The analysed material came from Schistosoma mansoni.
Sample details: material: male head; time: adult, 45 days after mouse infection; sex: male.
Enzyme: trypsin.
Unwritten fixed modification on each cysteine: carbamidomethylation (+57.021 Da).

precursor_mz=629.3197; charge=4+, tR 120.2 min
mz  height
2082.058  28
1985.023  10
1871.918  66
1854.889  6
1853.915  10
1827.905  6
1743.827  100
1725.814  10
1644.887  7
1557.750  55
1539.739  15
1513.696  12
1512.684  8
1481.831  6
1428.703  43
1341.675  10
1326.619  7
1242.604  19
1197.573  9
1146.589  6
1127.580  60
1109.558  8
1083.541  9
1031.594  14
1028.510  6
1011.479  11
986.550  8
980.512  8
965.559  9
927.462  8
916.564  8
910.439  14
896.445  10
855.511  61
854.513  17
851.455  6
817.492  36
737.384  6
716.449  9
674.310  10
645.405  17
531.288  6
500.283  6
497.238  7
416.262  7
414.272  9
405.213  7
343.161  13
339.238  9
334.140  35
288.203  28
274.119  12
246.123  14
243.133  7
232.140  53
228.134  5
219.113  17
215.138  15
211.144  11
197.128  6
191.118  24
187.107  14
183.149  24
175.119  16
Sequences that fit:
- FADVPIKWESVDVTPRPTEDGR - almost certain
Mods: none; Precursor error: -2.1 ppm; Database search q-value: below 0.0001; Order not shown by the fragments: F1-A2, P15-R16, P17-D20
Peak identities: y1 at 175.119 | PI-CO internal at 183.149 | SV internal at 187.107 | a2 at 191.118 | VP internal at 197.128 | PI internal at 211.144 | b2 at 219.113 | y2 at 232.140 | b3 at 334.140 | PIK internal at 339.238 | y6 at 674.310 | y8-NH3 at 910.439 | y8 at 927.462 | y9-NH3 at 1011.479 | y9 at 1028.510 | y10 at 1127.580 | y11 at 1242.604 | y12 at 1341.675 | y13 at 1428.703 | y14-H2O at 1539.739 | y14 at 1557.750 | y15-H2O at 1725.814 | y15 at 1743.827 | y16-H2O at 1853.915 | y16-NH3 at 1854.889 | y16 at 1871.918 | y17 at 1985.023 | y18 at 2082.058